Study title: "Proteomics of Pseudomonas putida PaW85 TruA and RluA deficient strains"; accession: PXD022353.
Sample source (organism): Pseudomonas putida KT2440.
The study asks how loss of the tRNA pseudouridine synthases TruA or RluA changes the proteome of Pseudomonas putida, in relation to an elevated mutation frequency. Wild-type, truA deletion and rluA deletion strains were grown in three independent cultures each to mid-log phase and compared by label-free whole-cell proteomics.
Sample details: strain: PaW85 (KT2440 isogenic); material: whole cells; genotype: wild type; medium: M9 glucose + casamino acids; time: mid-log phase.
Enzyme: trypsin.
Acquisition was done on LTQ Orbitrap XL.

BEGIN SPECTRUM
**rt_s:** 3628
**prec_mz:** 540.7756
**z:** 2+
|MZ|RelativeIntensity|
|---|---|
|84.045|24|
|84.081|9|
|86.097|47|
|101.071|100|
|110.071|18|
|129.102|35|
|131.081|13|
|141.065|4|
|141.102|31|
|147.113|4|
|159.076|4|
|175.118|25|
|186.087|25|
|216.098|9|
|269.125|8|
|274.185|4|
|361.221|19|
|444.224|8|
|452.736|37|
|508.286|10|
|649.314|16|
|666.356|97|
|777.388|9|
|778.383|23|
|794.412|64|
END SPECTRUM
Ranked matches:
* ASQQGTFSVR: secure, 99%
Molecular formula: C45H73N15O16; Theoretical neutral mass: 1079.5360 Da; Error: +0.6 ppm; Explained intensity: 70%; Taxon: Pseudomonas putida; Neutral mass: 1079.537 Da; Residues whose order the peaks leave open: A1-S2, G5-T6
Fragment annotation: {"y_1": 175.118, "y_2": 274.185, "y_3": 361.221, "y_4": 508.286, "y_6": 666.356, "y_7": 794.412, "b_2": 159.076, "y_7-NH3": 777.388, "y_8-H2O++": 452.736, "b_2-H2O": 141.065, "b_3-H2O": 269.125, "a_2": 131.081, "internal QG": 186.087, "internal SQ": 216.098, "immonium Q-NH3": 84.045, "immonium Q": 101.071}